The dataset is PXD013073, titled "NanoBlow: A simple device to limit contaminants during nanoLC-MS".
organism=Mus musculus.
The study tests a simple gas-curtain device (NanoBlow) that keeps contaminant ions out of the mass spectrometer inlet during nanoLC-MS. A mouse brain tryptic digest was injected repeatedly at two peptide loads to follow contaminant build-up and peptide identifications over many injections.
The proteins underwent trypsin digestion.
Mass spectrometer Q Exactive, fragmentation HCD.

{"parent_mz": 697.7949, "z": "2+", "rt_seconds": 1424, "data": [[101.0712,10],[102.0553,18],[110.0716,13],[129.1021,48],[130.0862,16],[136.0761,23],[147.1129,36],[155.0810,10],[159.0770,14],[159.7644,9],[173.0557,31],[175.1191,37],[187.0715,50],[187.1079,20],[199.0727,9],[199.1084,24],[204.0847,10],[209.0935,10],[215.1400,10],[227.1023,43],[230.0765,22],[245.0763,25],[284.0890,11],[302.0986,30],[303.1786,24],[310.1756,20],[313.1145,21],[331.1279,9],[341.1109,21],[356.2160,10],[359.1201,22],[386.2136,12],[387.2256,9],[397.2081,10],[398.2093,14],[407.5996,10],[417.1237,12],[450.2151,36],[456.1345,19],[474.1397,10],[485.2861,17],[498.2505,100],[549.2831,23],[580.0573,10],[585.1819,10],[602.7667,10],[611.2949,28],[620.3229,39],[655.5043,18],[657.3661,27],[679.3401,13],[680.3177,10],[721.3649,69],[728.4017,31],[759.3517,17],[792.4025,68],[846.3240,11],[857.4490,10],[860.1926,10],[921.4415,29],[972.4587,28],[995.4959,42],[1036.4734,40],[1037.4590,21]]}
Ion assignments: 102.0553 E immonium | 173.0557 b2 | 175.1191 y1 | 230.0765 b3 | 284.0890 DGE-18 internal | 302.0986 DGE internal | 303.1786 y3 | 331.1279 a4 | 341.1109 b4-18 | 359.1201 b4 | 386.2136 y4-64 | 417.1237 DGED internal | 450.2151 y4 | 456.1345 b5-18 | 474.1397 b5 | 485.2861 y5-64 | 549.2831 y5 | 585.1819 b6-18 | 602.7667 y12-18(2+) | 620.3229 y6 | 657.3661 y7-64 | 721.3649 y7 | 728.4017 y8-64 | 792.4025 y8 | 846.3240 b9 | 857.4490 y9-64 | 921.4415 y9 | 1036.4734 y10
Sequence: GDGEDEATAVM[Oxidation]GAR [firm]
Modified residues: oxidation on M11; Elemental formula: C53H87N17O25S; Calculated monoisotopic mass: 1393.5780 Da; Mass error: -2.0 ppm; Bond coverage: 11 of 13; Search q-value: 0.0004; Precursor neutral mass: 1393.575 Da; Residues whose order the peaks leave open: G1-D2, G12-A13